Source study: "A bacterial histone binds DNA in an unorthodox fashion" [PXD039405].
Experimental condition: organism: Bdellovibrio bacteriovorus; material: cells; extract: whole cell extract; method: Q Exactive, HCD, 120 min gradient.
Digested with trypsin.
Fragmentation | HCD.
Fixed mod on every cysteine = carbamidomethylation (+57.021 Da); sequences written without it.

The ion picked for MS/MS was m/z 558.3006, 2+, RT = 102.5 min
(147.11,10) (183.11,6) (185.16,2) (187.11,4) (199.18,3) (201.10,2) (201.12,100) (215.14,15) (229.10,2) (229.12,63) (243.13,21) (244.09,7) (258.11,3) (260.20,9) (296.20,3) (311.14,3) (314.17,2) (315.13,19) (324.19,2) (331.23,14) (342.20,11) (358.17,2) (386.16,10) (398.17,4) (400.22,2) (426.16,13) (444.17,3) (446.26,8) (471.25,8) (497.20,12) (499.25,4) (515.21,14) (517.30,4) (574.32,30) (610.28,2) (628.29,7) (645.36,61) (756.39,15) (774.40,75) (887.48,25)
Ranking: {"DLIEAGADAIK": "secure, 99%"}
Formula: C48H82N12O18; Calculated mass: 1114.5870 Da; Precursor error: -0.3 ppm; Share of listed intensity explained: 82%; Backbone bonds with an ion: 9 of 10; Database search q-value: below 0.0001; Precursor neutral mass: 1114.587 Da
Marked peaks:
(147.11,10)[y1] (183.11,6)[n/a] (185.16,2)[n/a] (187.11,4)[n/a] (199.18,3)[n/a] (201.10,2)[n/a] (201.12,100)[a2] (215.14,15)[int(IE-CO)] (229.10,2)[n/a] (229.12,63)[b2] (243.13,21)[int(IE)] (244.09,7)[int(GAD)] (258.11,3)[int(EAG)] (260.20,9)[y2] (296.20,3)[n/a] (311.14,3)[n/a] (314.17,2)[int(IEA)] (315.13,19)[int(AGAD)] (324.19,2)[b3-H2O] (331.23,14)[y3] (342.20,11)[b3] (358.17,2)[n/a] (386.16,10)[n/a] (398.17,4)[n/a] (400.22,2)[n/a] (426.16,13)[n/a] (444.17,3)[n/a] (446.26,8)[y4] (471.25,8)[n/a] (497.20,12)[n/a] (499.25,4)[n/a] (515.21,14)[n/a] (517.30,4)[y5] (574.32,30)[y6] (610.28,2)[n/a] (628.29,7)[n/a] (645.36,61)[y7] (756.39,15)[y8-H2O] (774.40,75)[y8] (887.48,25)[y9]